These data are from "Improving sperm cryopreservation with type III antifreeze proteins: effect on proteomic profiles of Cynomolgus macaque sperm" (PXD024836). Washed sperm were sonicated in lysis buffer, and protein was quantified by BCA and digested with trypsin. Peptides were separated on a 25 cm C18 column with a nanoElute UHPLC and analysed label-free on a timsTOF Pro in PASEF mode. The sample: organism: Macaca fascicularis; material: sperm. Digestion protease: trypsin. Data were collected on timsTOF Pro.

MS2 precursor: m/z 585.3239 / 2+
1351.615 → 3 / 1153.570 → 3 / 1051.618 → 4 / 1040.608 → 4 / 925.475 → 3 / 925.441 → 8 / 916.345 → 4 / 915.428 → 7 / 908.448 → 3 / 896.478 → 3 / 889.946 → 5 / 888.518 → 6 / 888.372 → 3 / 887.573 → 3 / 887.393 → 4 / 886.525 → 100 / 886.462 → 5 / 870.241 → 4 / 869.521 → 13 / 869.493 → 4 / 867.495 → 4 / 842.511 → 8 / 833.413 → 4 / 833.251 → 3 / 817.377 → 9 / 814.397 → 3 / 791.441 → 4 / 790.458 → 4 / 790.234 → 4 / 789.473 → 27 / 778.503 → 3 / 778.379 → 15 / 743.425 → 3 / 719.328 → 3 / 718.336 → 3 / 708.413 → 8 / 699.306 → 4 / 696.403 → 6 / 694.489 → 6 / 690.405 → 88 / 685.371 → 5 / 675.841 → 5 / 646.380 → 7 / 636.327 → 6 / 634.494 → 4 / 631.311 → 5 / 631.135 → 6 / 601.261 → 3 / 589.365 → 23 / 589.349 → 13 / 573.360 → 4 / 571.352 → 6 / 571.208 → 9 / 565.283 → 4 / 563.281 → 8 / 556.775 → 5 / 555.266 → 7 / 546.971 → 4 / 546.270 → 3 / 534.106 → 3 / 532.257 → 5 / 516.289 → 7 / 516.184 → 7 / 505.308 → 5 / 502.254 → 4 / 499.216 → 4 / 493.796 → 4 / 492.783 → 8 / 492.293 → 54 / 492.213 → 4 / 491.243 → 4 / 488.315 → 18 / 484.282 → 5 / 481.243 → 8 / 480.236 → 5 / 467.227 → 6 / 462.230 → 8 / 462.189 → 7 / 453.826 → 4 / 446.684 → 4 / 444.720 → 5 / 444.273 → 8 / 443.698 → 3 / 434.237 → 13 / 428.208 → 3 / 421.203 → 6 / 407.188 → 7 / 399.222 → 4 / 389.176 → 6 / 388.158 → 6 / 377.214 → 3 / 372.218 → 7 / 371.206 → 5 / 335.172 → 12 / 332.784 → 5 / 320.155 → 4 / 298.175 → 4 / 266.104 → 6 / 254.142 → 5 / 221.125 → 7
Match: EGPPVTTVLTR
Confidence: 99%
Molecular formula: C51H88N14O17; Bond coverage: 7 of 10; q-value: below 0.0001; Specificity: one end was not made by the enzyme; Stretches of unproven order: V8-R11
Peak annotations: PVT internal at 298.175, y3-NH3 at 372.218, PVTT internal at 399.222, b5-H2O at 462.230, b5 at 480.236, y4 at 488.315, y9²⁺ at 492.293, b6-H2O at 563.281, y5-H2O at 571.352, y5 at 589.365, y6 at 690.405, y7 at 789.473, y8-NH3 at 869.493, y8 at 886.525, y10 at 1040.608